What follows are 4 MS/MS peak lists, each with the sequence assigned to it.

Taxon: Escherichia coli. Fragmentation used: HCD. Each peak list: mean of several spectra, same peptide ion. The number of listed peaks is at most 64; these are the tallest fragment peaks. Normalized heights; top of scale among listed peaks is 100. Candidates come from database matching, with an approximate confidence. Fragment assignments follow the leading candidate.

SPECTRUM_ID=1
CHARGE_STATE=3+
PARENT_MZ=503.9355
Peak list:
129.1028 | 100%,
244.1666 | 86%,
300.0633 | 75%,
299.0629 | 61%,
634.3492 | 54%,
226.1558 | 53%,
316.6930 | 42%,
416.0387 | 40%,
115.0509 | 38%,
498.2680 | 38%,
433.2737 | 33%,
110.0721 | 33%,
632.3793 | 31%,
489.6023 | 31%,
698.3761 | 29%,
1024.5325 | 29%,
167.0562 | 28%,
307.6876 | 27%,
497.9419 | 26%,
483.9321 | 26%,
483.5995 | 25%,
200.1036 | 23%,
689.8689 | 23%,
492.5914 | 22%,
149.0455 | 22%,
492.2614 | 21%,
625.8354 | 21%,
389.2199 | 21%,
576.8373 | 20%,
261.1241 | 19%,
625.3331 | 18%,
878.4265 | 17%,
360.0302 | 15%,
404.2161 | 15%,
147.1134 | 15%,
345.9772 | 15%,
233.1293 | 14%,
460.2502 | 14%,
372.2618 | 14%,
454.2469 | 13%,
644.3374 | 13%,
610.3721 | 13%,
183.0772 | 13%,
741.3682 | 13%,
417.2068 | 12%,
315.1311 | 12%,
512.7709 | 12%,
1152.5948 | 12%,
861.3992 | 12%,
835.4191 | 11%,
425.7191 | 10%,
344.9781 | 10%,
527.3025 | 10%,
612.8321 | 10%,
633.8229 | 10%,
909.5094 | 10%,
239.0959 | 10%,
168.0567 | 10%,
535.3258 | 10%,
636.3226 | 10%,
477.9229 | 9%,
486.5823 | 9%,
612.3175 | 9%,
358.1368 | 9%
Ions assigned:
- y1 +K, 147.1134
- y2 +P, 244.1666
- y3 +K, 372.2618
- y4 +Y, 535.3258
- y5 +P, 632.3793
- y5^2, 316.6930
- y8^2 +QRH, 527.3025
- y9^2 +V, 576.8373
- y10^2 +D, 634.3492
- y11^2 +Q, 698.3761
- b1 +[+43.0058]-A, 115.0509
- b3 +QD, 358.1368
- b6 +VQR, 741.3682
- b7 +H, 878.4265
- b10^2 +PYK, 633.8229
- y1-18, 129.1028
- y2-18, 226.1558
- y10-17^2, 625.8354
- y11-17^2, 689.8689
- b7-17, 861.3992
- internal-PYK, 389.2199
- immonium H, 110.0721
Best match: [+43.0058]-AQDVQRHPYKPK
Confidence: 0.99
Not ruled out: none found

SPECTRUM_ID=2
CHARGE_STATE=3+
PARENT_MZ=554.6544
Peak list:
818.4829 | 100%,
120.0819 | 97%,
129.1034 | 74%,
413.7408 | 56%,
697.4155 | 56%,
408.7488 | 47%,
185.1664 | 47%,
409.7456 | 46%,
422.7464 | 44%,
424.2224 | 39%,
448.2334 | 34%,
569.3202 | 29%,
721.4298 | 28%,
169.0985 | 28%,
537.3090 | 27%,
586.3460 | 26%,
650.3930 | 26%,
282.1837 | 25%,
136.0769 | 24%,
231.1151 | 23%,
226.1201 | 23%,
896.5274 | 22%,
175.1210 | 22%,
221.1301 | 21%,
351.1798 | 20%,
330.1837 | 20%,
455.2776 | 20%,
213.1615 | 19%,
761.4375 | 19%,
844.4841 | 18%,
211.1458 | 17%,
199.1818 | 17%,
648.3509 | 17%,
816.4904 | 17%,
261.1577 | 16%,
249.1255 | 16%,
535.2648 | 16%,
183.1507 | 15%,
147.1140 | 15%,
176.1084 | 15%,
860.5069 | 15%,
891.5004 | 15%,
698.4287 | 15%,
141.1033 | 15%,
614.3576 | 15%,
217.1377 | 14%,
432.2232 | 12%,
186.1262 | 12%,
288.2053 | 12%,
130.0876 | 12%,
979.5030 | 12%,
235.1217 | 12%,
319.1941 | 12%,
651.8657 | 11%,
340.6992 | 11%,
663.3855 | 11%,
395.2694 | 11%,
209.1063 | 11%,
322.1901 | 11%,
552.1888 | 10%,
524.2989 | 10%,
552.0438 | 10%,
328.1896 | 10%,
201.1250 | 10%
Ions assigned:
- y1 +K, 147.1140
- y3 +GG, 261.1577
- y4 +Y, 424.2224
- y5 +I, 537.3090
- y6 +I, 650.3930
- y7 +A, 721.4298
- y8 +P, 818.4829
- y8^2, 409.7456
- b4, 455.2776
- b5 +N, 569.3202
- b6 +K, 697.4155
- b7 +F, 844.4841
- b7^2, 422.7464
- y1-18, 129.1034
- y1-17, 130.0876
- y2-18, 186.1262
- b6-17^2, 340.6992
- b7-18^2, 413.7408
- a7, 816.4904
- internal-PA-28, 141.1033
- internal-PA, 169.0985
- internal-PAI, 282.1837
- internal-PAII, 395.2694
- immonium F, 120.0819
- immonium Y, 136.0769
- b6 isotope, 698.4287
Best match: LR[+43.0058]AANKFPAIIYGGK
Confidence: 0.99
Not ruled out: none found

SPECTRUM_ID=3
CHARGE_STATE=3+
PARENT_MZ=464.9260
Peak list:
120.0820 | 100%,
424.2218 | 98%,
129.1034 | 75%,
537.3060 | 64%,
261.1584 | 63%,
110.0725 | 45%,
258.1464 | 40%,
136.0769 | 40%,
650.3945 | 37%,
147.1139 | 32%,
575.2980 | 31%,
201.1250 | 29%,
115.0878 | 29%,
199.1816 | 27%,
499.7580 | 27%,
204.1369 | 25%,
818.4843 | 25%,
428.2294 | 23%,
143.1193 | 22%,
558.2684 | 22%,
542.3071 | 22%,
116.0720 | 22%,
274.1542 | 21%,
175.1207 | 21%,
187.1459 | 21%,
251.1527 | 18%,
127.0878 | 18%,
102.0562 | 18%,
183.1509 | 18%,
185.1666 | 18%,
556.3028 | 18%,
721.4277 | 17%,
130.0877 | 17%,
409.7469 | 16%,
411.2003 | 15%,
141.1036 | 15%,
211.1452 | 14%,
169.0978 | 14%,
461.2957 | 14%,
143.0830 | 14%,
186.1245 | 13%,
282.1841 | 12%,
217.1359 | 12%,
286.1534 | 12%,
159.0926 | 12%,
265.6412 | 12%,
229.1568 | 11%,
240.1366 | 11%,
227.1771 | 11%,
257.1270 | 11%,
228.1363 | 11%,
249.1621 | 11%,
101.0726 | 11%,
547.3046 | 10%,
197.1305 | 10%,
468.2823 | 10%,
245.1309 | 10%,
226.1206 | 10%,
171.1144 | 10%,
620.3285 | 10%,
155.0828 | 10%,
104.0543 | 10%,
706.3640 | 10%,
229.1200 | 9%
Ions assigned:
- y1 +K, 147.1139
- y2 +G, 204.1369
- y3 +G, 261.1584
- y4 +Y, 424.2218
- y5 +I, 537.3060
- y6 +I, 650.3945
- y7 +A, 721.4277
- y8 +P, 818.4843
- y8^2, 409.7469
- b2 +AA, 143.0830
- b3 +N, 257.1270
- b4 +K[+43.0058], 428.2294
- b5 +F, 575.2980
- y1-18, 129.1034
- y1-17, 130.0877
- y2-18, 186.1245
- b4-17, 411.2003
- b5-17, 558.2684
- a2, 115.0878
- a5, 547.3046
- internal-PA-28, 141.1036
- internal-PA, 169.0978
- internal-II-28, 199.1816
- internal-FP-28, 217.1359
- internal-II, 227.1771
- internal-FP, 245.1309
- internal-PAI, 282.1841
- internal-NK[+43.0058], 286.1534
- immonium F, 120.0820
- immonium Y, 136.0769
Best match: AANK[+43.0058]FPAIIYGGK
Confidence: 0.95
Not ruled out: [+43.0058]-AANKFPAIIYGGK 0.05
Too few site-determining ions to place the modification firmly.

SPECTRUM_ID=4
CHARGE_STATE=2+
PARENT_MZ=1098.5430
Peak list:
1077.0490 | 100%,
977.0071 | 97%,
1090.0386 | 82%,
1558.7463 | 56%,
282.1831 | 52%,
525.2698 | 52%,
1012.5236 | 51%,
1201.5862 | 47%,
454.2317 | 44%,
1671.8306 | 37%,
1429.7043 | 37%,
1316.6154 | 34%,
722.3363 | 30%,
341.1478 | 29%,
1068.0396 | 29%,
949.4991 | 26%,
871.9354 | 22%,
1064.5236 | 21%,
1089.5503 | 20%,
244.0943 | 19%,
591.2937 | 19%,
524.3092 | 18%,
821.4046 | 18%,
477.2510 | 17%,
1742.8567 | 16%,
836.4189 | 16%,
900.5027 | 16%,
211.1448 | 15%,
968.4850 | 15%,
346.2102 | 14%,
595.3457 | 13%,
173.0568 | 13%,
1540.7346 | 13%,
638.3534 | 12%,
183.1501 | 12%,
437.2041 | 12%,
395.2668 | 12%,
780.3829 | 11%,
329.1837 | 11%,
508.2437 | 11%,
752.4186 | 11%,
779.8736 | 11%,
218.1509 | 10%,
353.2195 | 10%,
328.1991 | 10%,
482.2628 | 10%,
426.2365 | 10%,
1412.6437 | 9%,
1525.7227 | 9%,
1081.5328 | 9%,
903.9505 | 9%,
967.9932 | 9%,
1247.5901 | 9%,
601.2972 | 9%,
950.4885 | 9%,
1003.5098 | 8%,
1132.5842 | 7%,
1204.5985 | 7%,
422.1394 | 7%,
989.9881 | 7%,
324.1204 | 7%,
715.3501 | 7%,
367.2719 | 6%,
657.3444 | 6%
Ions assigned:
- y2 +AK, 218.1509
- y3 +Q, 346.2102
- y4 +M, 477.2510
- y5 +N, 591.2937
- y6 +M, 722.3363
- y7 +V, 821.4046
- y8 +K, 949.4991
- y9 +D, 1064.5236
- y10 +H, 1201.5862
- y10^2, 601.2972
- y11 +D, 1316.6154
- y12 +L, 1429.7043
- y12^2, 715.3501
- y13 +E, 1558.7463
- y13^2, 779.8736
- y14 +I, 1671.8306
- y14^2, 836.4189
- y15 +A, 1742.8567
- y15^2, 871.9354
- y17^2 +PL, 977.0071
- y18^2 +A, 1012.5236
- b1 +[+43.0058]-E, 173.0568
- b2 +A, 244.0943
- b3 +P, 341.1478
- b4 +L, 454.2317
- b5 +A, 525.2698
- b6 +I, 638.3534
- b11, 1247.5901
- y3-18, 328.1991
- y3-17, 329.1837
- y13-18, 1540.7346
- y17-18^2, 967.9932
- y17-17^2, 968.4850
- y18-18^2, 1003.5098
- a4, 426.2365
- prec-18^2, 1089.5503
- prec-17^2, 1090.0386
- internal-PL-28, 183.1501
- internal-PL, 211.1448
- internal-APL, 282.1831
- internal-APLA, 353.2195
- internal-PLAI, 395.2668
- internal-PLAIE, 524.3092
- y13^2 isotope, 780.3829
- y8 isotope, 950.4885
Best match: [+43.0058]-EAPLAIELDHDKVMNMQAK
Confidence: 0.99
Not ruled out: none found